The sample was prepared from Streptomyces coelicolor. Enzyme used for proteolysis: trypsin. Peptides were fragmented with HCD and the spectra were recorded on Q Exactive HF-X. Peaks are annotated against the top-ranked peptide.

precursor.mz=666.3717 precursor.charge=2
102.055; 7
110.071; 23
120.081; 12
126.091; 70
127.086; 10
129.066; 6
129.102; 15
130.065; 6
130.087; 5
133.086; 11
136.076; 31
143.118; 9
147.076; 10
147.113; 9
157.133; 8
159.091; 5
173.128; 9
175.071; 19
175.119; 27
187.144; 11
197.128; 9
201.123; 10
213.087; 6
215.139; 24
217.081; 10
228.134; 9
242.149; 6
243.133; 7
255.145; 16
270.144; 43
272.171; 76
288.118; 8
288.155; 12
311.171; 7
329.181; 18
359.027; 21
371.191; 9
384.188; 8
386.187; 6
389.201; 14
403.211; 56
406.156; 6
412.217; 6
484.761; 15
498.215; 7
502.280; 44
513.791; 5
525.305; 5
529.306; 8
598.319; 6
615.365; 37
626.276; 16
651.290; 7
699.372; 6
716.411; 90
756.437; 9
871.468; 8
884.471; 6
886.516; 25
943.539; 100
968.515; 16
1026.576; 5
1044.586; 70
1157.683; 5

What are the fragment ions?
126.091	Imm-K(ac)-NH3
143.118	Imm-K(ac)
147.076	a2+
173.128	internal-SL-CO
175.071	b2+
175.119	y1+
187.144	internal-LT-CO
197.128	internal-LT-H2O
201.123	internal-SL
215.139	internal-LT
228.134	internal-GK(ac)
255.145	y2-NH3+
270.144	b3-H2O+
272.171	y2+
288.155	b3+
311.171	internal-TGK(ac)-H2O
329.181	internal-TGK(ac)
371.191	b4-H2O+
386.187	y3-NH3+
389.201	b4+
403.211	y3+
502.280	y4+
513.791	y9-H2O++
598.319	b6-H2O+
615.365	y5+
699.372	b7-H2O+
716.411	y6+
886.516	y7+
943.539	y8+
1026.576	y9-H2O+
1044.586	y9+

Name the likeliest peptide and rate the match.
{"SSLTGK(ac)TIVMPR": "very high"}

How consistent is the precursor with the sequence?
The calculated m/z equals 666.3712; accordingly, the error equals +0.7 ppm.

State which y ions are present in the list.
y1, y2, y3, y4, y5, y6, y7, y8 and y9.

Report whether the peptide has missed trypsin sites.
It has none.

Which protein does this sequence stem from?
Exopolysaccharide phosphotransferase SCO2592 (SCO2592, Q9L1I4), residues 204 to 215.